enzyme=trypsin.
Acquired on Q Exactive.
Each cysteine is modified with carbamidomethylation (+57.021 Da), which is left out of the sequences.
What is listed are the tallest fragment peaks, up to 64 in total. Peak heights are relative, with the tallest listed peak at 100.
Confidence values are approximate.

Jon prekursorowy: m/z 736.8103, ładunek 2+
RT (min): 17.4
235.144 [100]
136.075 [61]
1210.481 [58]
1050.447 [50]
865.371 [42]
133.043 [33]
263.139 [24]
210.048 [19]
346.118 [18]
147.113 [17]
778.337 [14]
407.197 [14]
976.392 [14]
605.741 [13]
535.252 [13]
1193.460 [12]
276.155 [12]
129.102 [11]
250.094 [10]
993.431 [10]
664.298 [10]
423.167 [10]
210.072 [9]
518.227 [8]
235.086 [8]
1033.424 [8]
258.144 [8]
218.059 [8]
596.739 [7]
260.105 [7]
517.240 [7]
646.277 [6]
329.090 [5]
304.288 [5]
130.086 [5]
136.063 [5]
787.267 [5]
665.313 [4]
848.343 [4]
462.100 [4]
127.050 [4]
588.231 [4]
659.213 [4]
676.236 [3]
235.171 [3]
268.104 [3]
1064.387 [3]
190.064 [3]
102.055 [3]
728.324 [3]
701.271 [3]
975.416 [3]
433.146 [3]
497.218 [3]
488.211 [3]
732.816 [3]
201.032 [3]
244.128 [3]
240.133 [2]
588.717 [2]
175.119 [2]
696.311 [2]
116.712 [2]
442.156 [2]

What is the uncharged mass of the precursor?
(m/z − 1.00728) × 2 = 1471.606 Da.

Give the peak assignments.
immonium E 102.055, y1-H2O 129.102, y1-NH3 130.086, immonium C(cam) 133.043, immonium Y 136.075, y1 147.113, internal CG-CO 190.064, internal CG 218.059, a2 235.144, y2-H2O 258.144, internal VC 260.105, b2 263.139, y2 276.155, internal CGQ 346.118, y3 407.197, b3 423.167, y8-H2O^2+ 488.211, y8^2+ 497.218, y4-H2O 517.240, y4-NH3 518.227, y4 535.252, y10-H2O^2+ 596.739, y10^2+ 605.741, y5-H2O 646.277, y5 664.298, y6 778.337, y7-NH3 848.343, y7 865.371, y8-H2O 975.416, y8-NH3 976.392, y8 993.431, y9-NH3 1033.424, y9 1050.447, y10-NH3 1193.460, y10 1210.481

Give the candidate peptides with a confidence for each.
YVCGQSNEQMEK, 99%

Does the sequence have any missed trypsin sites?
None.

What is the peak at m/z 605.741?
m/z 605.741: y10^2+, the last 10 residues (CGQSNEQMEK), charge 2+.

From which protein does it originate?
6-phosphogluconate dehydrogenase, decarboxylating (TGGT1_307850, A0A125YFW0), residues 225 to 236.

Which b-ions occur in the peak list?
b2 and b3.